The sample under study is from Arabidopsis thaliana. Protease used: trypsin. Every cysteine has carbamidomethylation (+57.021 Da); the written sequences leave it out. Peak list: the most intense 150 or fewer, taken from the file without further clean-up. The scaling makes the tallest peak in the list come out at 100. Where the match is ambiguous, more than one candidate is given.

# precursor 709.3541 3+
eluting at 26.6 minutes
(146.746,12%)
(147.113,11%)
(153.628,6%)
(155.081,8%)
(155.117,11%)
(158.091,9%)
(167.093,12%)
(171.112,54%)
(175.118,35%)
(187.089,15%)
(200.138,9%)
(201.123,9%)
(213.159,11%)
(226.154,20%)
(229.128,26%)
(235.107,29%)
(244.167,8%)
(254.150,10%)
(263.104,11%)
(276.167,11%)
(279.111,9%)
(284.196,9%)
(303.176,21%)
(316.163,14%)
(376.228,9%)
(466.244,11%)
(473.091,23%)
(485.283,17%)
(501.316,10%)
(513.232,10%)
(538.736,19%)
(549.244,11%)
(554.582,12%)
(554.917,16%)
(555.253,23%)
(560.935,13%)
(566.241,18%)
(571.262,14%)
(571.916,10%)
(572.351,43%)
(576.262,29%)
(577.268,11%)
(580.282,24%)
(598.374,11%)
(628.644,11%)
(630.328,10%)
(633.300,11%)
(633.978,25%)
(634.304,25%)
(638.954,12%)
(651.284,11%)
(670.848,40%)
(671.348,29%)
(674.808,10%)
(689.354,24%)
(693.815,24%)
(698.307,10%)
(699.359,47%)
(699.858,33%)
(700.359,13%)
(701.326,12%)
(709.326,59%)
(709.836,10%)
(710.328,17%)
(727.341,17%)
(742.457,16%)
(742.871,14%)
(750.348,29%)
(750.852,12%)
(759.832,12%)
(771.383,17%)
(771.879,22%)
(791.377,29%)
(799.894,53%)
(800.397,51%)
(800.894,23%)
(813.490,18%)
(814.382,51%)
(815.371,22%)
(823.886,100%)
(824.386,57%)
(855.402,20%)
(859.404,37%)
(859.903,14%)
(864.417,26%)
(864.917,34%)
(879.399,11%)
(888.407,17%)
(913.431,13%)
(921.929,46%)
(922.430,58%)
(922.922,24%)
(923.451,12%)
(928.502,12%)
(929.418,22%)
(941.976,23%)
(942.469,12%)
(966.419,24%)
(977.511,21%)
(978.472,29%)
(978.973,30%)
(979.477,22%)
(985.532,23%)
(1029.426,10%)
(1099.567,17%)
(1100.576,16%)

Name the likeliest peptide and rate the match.
AVLDEGGSGPGSNGDAAVATRPK (prob. 99%)

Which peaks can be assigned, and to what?
147.113: y1, 171.112: b2, 226.154: y2-H2O, 244.167: y2, 284.196: b3, 501.316: y4, 572.351: y5, 670.848: y14^2, 671.348: y14^2 isotope, 699.359: y15^2, 699.858: y15^2 isotope, 700.359: y15^2 2nd isotope, 742.457: y7, 742.871: y16^2, 771.383: y17^2, 771.879: y17^2 isotope, 791.377: y18-NH3^2, 799.894: y18^2, 800.397: y18^2 isotope, 800.894: y18^2 2nd isotope, 813.490: y8, 855.402: y19-H2O^2, 864.417: y19^2, 864.917: y19^2 isotope, 921.929: y20^2, 922.430: b11-H2O, 978.472: y21^2, 978.973: y21^2 isotope, 979.477: y21^2 2nd isotope, 985.532: y10, 1099.567: y11, 1100.576: y11 isotope

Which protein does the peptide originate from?
Protein SUPPRESSOR OF K(+) TRANSPORT GROWTH DEFECT 1 (SKD1, Q9ZNT0), residues 71 to 93.